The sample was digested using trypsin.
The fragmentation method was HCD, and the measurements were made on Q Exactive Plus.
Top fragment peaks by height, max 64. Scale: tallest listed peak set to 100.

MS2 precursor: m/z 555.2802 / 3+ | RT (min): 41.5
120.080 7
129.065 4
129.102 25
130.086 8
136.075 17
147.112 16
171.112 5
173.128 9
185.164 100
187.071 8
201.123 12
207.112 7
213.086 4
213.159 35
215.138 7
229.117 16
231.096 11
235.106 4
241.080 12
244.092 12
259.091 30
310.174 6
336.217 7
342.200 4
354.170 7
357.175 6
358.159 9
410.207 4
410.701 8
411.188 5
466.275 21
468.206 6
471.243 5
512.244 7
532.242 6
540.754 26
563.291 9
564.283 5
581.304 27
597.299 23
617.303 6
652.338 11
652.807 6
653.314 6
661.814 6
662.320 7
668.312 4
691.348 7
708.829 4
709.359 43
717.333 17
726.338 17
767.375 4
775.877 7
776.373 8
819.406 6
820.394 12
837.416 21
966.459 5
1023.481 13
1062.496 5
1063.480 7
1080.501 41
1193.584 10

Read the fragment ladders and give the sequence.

The uncharged mass of the precursor at m/z 555.2802 (3+) is 1662.819 Da.

Beginning at water plus a proton (19.018), read the y ions from the C-terminus:
y1 147.112: +128.094 = K
y2 310.174: +163.062 = Y
y3 466.275: +156.101 = R
y4 581.304: +115.029 = D
y5 652.338: +71.034 = A
y6 709.359: +57.021 = G
y7 837.416: +128.057 = Q
y8 966.459: +129.043 = E
y9 1023.481: +57.022 = G
y10 1080.501: +57.020 = G
y11 1193.584: +113.083 = L/I
Subtracting the last y ion from MH+: 470.24 = an unread stretch

b ladder from the N-terminus, baseline proton = 1.007:
b2 213.159: +212.152 = tentatively L/I + V, order unknown
b3 342.200: +129.041 = E
b4 471.243: +129.043 = E

The steps fix <gap 212.152>EELGGEQGADRYK, where a mass stands for residues that they leave open. Read L as L or I.

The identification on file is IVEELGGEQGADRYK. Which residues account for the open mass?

IV weighs 212.152, for the gap of 212.152.
Its calculated mass is 1662.821 Da, and the precursor gives 1662.819.

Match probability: 0.99
Assigned peaks: 129.065 -> internal GA; 129.102 -> y1-H2O; 130.086 -> y1-NH3; 136.075 -> imm(Y); 147.112 -> y1; 171.112 -> internal LG; 185.164 -> a2; 187.071 -> internal GE; 201.123 -> internal VE-CO; 213.159 -> b2; 229.117 -> internal VE; 231.096 -> internal EE-CO; 241.080 -> internal EE-H2O; 244.092 -> internal GGE; 259.091 -> internal EE; 310.174 -> y2; 342.200 -> b3; 357.175 -> internal ELGG; 358.159 -> internal VEE; 410.207 -> y7-H2O++; 410.701 -> y7-NH3++; 466.275 -> y3; 471.243 -> b4; 512.244 -> y9++; 532.242 -> y10-NH3++; 540.754 -> y10++; 563.291 -> y4-H2O; 581.304 -> y4; 597.299 -> y11++; 652.338 -> y5; 652.807 -> y12-H2O++; 653.314 -> y12-H2O++ isotope; 661.814 -> y12++; 662.320 -> y12++ isotope; 691.348 -> y6-H2O; 709.359 -> y6; 717.333 -> y13-H2O++; 726.338 -> y13++; 775.877 -> y14++; 776.373 -> y14++ isotope; 819.406 -> y7-H2O; 820.394 -> y7-NH3; 837.416 -> y7; 966.459 -> y8; 1023.481 -> y9; 1062.496 -> y10-H2O; 1063.480 -> y10-NH3; 1080.501 -> y10; 1193.584 -> y11